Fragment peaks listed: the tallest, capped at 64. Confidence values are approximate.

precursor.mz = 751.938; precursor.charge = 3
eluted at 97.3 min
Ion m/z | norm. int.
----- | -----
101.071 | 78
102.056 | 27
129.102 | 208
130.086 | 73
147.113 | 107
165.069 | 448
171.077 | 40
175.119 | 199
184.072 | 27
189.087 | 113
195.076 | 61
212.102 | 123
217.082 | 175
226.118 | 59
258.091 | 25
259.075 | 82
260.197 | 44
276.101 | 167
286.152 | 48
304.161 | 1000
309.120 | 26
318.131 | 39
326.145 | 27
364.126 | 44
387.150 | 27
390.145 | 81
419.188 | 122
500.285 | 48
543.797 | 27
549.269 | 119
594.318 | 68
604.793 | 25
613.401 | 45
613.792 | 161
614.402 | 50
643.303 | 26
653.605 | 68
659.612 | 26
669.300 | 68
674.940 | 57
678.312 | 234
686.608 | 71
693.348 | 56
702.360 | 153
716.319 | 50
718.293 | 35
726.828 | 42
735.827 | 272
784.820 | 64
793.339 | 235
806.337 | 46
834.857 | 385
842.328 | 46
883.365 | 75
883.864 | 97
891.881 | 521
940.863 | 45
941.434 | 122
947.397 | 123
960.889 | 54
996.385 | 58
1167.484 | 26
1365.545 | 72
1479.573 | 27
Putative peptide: M[Oxidation]QNT[Phospho]DDEERPQLS[Phospho]DDER
Posterior probability: 99%
Mods: oxidation on M1, phosphorylation on T4 and phosphorylation on S13
Formula: C80H130N26O44P2S
Calculated mass: 2252.7930 Da
Bonds covered: 7 of 16
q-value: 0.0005
Protein match: RNA polymerase-associated protein LEO1 (LEO1, Q8WVC0)
Residues: 185-201
Observed mass: 2252.792 Da
Order taken from the database: M1-Q2, D6-D14
Identified fragments: 101.071 [Imm-Q]; 102.056 [Imm-E]; 175.119 [y1]; 212.102 [b2-CH4SO]; 226.118 [PQ internal]; 258.091 [b2-H2O]; 259.075 [b2-NH3]; 276.101 [b2]; 286.152 [y2-H2O]; 304.161 [y2]; 326.145 [b3-CH4SO]; 390.145 [b3]; 419.188 [y3]; 549.269 [y9-H3PO4++]; 613.792 [y10-H3PO4++]; 678.312 [y11-H3PO4++]; 716.319 [y6-H3PO4]; 718.293 [y11-H2O++]; 735.827 [y12-H3PO4++]; 784.820 [y12++]; 793.339 [y13-H3PO4++]; 842.328 [y13++]; 940.863 [y15-H3PO4++]; 941.434 [y8-H3PO4]

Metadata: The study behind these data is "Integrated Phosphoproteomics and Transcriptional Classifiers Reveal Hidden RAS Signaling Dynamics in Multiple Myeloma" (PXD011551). Species sampled: Homo sapiens. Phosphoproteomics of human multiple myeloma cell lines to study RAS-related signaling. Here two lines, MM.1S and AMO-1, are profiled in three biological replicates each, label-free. Experimental condition: health: multiple myeloma; strain: AMO-1; extract: phosphopeptide enrichment (Fe3+-IMAC). The proteins underwent trypsin digestion. Mass spectrometer Q Exactive Plus, fragmentation HCD.